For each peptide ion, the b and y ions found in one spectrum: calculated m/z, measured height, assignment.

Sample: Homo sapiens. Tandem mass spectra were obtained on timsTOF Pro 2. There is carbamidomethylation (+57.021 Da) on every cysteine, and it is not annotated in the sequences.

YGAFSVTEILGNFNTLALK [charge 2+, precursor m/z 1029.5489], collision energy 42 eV
mz: 625.298, int: 66.3 = b6
mz: 806.477, int: 22.1 = y7
mz: 855.388, int: 100.0 = b8
mz: 920.520, int: 48.4 = y8
mz: 968.472, int: 57.9 = b9
mz: 977.541, int: 41.1 = y9
mz: 1081.556, int: 31.6 = b10
mz: 1090.625, int: 25.3 = y10
mz: 1433.800, int: 45.3 = y13

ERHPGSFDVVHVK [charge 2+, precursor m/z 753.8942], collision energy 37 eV
mz: 286.151, int: 80.5 = b2
mz: 383.240, int: 100.0 = y3
mz: 482.309, int: 28.7 = y4
mz: 581.377, int: 87.4 = y5
mz: 926.411, int: 33.3 = b8
mz: 1124.548, int: 93.1 = b10

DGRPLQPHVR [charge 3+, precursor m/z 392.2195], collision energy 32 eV
mz: 274.187, int: 79.0 = y2
mz: 329.157, int: 72.6 = b3
mz: 411.246, int: 100.0 = y3
mz: 426.210, int: 62.1 = b4
mz: 508.299, int: 60.0 = y4
mz: 530.312, int: 47.4 = y9^2+
mz: 539.294, int: 51.6 = b5

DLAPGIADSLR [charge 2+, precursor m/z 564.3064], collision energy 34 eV
mz: 375.235, int: 100.0 = y3
mz: 454.230, int: 37.3 = b5
mz: 490.262, int: 42.4 = y4
mz: 561.299, int: 79.6 = y5
mz: 638.351, int: 46.6 = b7
mz: 674.383, int: 48.3 = y6
mz: 731.405, int: 49.1 = y7
mz: 828.457, int: 89.0 = y8
mz: 899.495, int: 62.7 = y9

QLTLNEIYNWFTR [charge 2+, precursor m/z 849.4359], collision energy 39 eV
mz: 343.198, int: 100.0 = b3
mz: 609.314, int: 79.7 = y4
mz: 699.367, int: 56.7 = b6
mz: 723.357, int: 32.4 = y5
mz: 886.421, int: 68.9 = y6
mz: 999.505, int: 45.9 = y7
mz: 1128.547, int: 14.9 = y8
mz: 1242.590, int: 83.8 = y9
mz: 1355.674, int: 35.1 = y10
mz: 1456.722, int: 77.1 = y11

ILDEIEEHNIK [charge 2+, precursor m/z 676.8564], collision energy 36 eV
mz: 227.175, int: 65.0 = b2
mz: 342.202, int: 95.2 = b3
mz: 374.240, int: 96.2 = y3
mz: 471.245, int: 64.5 = b4
mz: 511.299, int: 34.4 = y4
mz: 584.329, int: 22.6 = b5
mz: 640.341, int: 53.2 = y5
mz: 713.372, int: 23.1 = b6
mz: 769.384, int: 100.0 = y6
mz: 842.414, int: 37.6 = b7
mz: 882.468, int: 49.5 = y7
mz: 979.473, int: 18.8 = b8
mz: 1011.511, int: 18.3 = y8
mz: 1093.516, int: 18.8 = b9
mz: 1126.537, int: 71.5 = y9
mz: 1206.600, int: 21.5 = b10
mz: 1239.622, int: 41.4 = y10

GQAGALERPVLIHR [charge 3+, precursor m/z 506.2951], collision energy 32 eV
mz: 312.178, int: 18.3 = y2
mz: 425.262, int: 14.8 = y3
mz: 445.788, int: 19.9 = y7^2+
mz: 498.267, int: 12.3 = b6
mz: 510.309, int: 25.9 = y8^2+
mz: 538.346, int: 7.3 = y4
mz: 566.851, int: 21.4 = y9^2+
mz: 602.370, int: 17.7 = y10^2+
mz: 630.880, int: 100.0 = y11^2+
mz: 666.399, int: 74.8 = y12^2+
mz: 734.467, int: 13.2 = y6
mz: 1019.611, int: 10.4 = y8

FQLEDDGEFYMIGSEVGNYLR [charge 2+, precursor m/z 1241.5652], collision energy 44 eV
mz: 276.134, int: 100.0 = b2
mz: 622.331, int: 54.7 = y5
mz: 721.399, int: 32.0 = y6
mz: 748.315, int: 54.7 = b6
mz: 850.442, int: 57.8 = y7
mz: 934.379, int: 51.6 = b8
mz: 937.474, int: 34.4 = y8
mz: 994.495, int: 36.7 = y9
mz: 1107.579, int: 43.0 = y10
mz: 1244.511, int: 24.2 = b10

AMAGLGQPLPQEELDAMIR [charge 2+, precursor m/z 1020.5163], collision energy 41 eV
mz: 274.122, int: 46.1 = b3
mz: 331.143, int: 17.2 = b4
mz: 419.243, int: 45.3 = y3
mz: 444.228, int: 100.0 = b5
mz: 501.249, int: 41.4 = b6
mz: 605.308, int: 24.2 = y5
mz: 629.308, int: 44.5 = b7
mz: 839.444, int: 7.0 = b9
mz: 847.434, int: 26.6 = y7
mz: 976.477, int: 50.8 = y8
mz: 1201.588, int: 22.7 = y10
mz: 1314.672, int: 27.3 = y11
mz: 1411.725, int: 7.8 = y12

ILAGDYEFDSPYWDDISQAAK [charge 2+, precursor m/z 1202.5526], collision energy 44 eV
mz: 289.187, int: 42.4 = y3
mz: 470.261, int: 86.9 = b5
mz: 504.278, int: 63.6 = y5
mz: 633.324, int: 26.3 = b6
mz: 732.389, int: 75.8 = y7
mz: 762.367, int: 62.6 = b7
mz: 847.416, int: 100.0 = y8
mz: 909.435, int: 9.1 = b8
mz: 1024.462, int: 59.6 = b9
mz: 1033.495, int: 53.5 = y9
mz: 1111.494, int: 62.6 = b10
mz: 1293.611, int: 53.5 = y11
mz: 1371.610, int: 71.7 = b12
mz: 1380.643, int: 57.6 = y12